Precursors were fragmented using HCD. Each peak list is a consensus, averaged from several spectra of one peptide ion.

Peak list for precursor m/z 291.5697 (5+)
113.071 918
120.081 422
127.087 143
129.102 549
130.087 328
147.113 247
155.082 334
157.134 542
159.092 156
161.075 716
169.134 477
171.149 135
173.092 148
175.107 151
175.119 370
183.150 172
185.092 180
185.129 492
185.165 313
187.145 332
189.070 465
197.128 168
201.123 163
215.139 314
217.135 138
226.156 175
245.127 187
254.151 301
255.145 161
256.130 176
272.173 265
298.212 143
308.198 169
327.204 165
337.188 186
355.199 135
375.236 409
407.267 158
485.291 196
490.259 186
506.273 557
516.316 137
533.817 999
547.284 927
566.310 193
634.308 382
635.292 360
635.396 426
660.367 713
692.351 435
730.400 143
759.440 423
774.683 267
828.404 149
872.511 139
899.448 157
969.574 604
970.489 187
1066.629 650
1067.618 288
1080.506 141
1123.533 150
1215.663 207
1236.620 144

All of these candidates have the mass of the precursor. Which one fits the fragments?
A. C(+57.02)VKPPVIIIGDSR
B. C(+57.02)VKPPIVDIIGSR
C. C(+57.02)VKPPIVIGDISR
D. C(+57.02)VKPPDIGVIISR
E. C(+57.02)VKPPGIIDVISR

The answer is C(+57.02)VKPPIVIGDISR, option C. Match counts for b and y ions: 8 for A, 8 for B, 10 for C, 7 for D and 7 for E.

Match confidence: very high, 99%
Annotation:
m/z 175.119: y1
m/z 375.236: y3
m/z 490.259: y4
m/z 547.284: y5
m/z 660.367: y6
m/z 759.440: y7
m/z 969.574: y9
m/z 485.291: y9 2+
m/z 1066.629: y10
m/z 533.817: y10 2+
m/z 245.127: y2-NH3
m/z 308.198: internal PPI
m/z 407.267: internal PPIV
m/z 1067.618: y10 isotope